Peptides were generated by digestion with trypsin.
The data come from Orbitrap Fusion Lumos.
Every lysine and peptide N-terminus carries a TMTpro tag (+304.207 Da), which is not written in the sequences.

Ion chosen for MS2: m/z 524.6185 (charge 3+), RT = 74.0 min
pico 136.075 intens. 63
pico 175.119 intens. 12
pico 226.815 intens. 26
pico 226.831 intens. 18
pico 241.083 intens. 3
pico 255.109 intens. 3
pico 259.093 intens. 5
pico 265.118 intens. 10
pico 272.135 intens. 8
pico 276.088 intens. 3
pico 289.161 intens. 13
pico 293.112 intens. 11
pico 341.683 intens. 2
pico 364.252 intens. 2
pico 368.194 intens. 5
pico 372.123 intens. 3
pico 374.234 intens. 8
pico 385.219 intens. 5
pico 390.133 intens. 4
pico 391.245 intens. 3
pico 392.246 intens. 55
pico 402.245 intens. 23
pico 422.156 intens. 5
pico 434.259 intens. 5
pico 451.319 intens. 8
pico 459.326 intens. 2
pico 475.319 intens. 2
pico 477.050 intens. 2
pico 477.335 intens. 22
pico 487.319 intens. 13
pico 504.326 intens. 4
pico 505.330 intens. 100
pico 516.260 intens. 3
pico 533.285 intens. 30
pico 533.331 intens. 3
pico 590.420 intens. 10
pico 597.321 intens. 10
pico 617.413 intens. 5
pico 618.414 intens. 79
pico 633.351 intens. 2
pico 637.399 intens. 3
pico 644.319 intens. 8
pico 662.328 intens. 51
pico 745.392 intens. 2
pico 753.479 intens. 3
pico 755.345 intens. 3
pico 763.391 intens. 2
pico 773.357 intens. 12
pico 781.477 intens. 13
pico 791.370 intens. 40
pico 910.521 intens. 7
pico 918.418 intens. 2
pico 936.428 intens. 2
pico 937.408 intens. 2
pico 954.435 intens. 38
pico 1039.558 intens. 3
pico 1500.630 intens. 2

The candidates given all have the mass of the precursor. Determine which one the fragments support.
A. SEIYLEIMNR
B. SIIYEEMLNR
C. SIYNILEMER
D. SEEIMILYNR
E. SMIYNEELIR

Chosen: B (SIIYEEMLNR).

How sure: confident, 99%
Peaks accounted for:
* 505.330 = b2
* 618.414 = b3
* 136.075 = imm(Y)
* 392.246 = b1
* 662.328 = y5
* 791.370 = y6
* 954.435 = y7
* 533.285 = y4
* 402.245 = y3
* 477.335 = a2
* 781.477 = b4
* 487.319 = b2-H2O
* 289.161 = y2
* 175.119 = y1
* 773.357 = y6-H2O
* 293.112 = int YE
* 265.118 = int YE-CO
* 590.420 = a3
* 272.135 = y2-NH3
* 644.319 = y5-H2O
* 910.521 = b5
* 385.219 = y3-NH3
* 259.093 = int EE
* 422.156 = int YEE
* 390.133 = int EEM
* 753.479 = a4
* 241.083 = int EE-H2O
* 516.260 = y4-NH3
* 1039.558 = b6
* 372.123 = int EEM-H2O
* 936.428 = y7-H2O
* 364.252 = a1
* 937.408 = y7-NH3